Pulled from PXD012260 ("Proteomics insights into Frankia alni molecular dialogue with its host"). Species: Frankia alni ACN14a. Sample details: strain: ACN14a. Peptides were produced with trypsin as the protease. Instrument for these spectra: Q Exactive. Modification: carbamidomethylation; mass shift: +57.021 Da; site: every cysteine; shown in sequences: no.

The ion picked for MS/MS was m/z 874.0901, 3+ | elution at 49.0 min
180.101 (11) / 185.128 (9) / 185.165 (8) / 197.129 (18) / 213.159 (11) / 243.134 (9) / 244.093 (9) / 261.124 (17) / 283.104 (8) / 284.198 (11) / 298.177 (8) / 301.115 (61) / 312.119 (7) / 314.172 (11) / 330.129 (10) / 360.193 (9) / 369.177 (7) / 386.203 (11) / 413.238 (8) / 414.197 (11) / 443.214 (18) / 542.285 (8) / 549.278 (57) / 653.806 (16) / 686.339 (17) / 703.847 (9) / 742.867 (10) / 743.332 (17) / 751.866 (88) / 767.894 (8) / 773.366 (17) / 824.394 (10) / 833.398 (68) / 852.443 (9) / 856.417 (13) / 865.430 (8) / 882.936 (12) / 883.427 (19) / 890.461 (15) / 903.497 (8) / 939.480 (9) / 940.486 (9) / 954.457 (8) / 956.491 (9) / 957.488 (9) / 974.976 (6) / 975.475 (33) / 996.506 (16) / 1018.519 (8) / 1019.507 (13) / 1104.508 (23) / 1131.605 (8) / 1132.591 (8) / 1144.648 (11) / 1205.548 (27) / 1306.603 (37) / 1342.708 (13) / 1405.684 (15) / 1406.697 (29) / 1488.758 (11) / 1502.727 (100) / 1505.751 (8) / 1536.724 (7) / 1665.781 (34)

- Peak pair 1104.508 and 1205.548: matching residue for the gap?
  The gap comes to 101.040. The residue that fits is threonine (T), residue mass 101.048.

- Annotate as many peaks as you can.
  549.278 is y5, 686.339 is y6 +H, 773.366 is y7 +S, 975.475 is y9 +TT, 1104.508 is y10 +E, 1205.548 is y11 +T, 1306.603 is y12 +T, 653.806 is y12++, 1405.684 is y13 +V, 1502.727 is y14 +P, 751.866 is y14++, 1665.781 is y15 +Y, 833.398 is y15++, 882.936 is y16++ +V, 939.480 is y17++ +L, 974.976 is y18++ +A, 301.115 is b3 +GDQ, 414.197 is b4 +I, 743.332 is b7 +EEA, 856.417 is b8 +L, 742.867 is y14-H2O++, 824.394 is y15-H2O++, 283.104 is b3-H2O, 386.203 is a4, 185.128 is internal-AL, 185.165 is internal-LV-CO, 197.129 is internal-PV, 213.159 is internal-LV, 243.134 is internal-IE, 244.093 is internal-DQ, 261.124 is internal-YP, 284.198 is internal-ALV, 298.177 is internal-PVT, 312.119 is internal-EEA-H2O, 314.172 is internal-EAL, 330.129 is internal-EEA, 360.193 is internal-VYP, 413.238 is internal-EALV, 443.214 is internal-IEEA

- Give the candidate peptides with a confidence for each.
  GDQIEEALVYPVTTETTSHPGGYR
Chance of being right: 99%

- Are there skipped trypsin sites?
  No.

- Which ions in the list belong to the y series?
  y5, y6, y7, y9, y10, y11, y12, y13, y14, y15, y16, y17 and y18.